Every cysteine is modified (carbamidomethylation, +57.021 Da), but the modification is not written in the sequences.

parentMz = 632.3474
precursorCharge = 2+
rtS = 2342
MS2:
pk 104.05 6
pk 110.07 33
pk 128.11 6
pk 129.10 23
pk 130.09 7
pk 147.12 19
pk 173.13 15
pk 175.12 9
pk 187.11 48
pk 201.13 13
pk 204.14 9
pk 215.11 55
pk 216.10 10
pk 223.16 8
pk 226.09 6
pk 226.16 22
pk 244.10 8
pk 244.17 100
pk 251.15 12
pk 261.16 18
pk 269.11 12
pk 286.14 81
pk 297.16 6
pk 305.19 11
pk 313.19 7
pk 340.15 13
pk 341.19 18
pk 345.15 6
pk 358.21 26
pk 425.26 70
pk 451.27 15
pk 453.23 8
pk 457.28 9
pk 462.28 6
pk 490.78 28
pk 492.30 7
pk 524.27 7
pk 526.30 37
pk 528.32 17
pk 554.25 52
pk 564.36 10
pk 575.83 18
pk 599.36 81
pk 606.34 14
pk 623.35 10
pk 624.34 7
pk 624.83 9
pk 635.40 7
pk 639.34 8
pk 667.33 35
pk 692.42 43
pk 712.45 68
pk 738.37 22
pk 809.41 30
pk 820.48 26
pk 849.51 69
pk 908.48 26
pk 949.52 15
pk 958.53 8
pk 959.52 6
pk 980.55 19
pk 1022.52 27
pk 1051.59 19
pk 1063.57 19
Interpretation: VTNEQGAIYLR - confident
Chemical formula: C55H90N16O18
Monoisotopic mass: 1262.6619 Da
Organism: Brochothrix thermosphacta
Order not fixed by the main ion series: V1-T2, Y9-L10
Assigned peaks: 175.12 y1, 451.27 y3, 564.36 y4, 635.40 y5, 692.42 y6, 820.48 y7, 949.52 y8, 1063.57 y9, 201.13 b2, 297.16 b3-18, 173.13 a2, 623.35 precursor-18^2
Likely co-fragmented peptide: DVAMHIAAVNPK [z=2] - 147.12 y1, 215.11 b2, 244.17 y2, 286.14 b3, 358.21 y3, 457.28 y4, 528.32 y5, 554.25 b5, 599.36 y6, 667.33 b6, 712.45 y7, 738.37 b7, 809.41 b8, 849.51 y8, 908.48 b9, 980.55 y9, 1022.52 b10, 1051.59 y10

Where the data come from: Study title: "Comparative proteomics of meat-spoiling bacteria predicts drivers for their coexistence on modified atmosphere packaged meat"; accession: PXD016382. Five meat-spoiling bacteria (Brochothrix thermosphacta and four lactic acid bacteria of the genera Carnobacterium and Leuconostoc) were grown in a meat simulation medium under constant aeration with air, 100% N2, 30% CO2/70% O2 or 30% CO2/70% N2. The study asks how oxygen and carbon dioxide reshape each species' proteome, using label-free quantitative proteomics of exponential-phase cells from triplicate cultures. The sample: material: bacterial cells; medium: meat simulation medium; time: exponential growth phase. Digested with trypsin. Fragmentation was carried out by HCD, with Q Exactive HF-X as the instrument.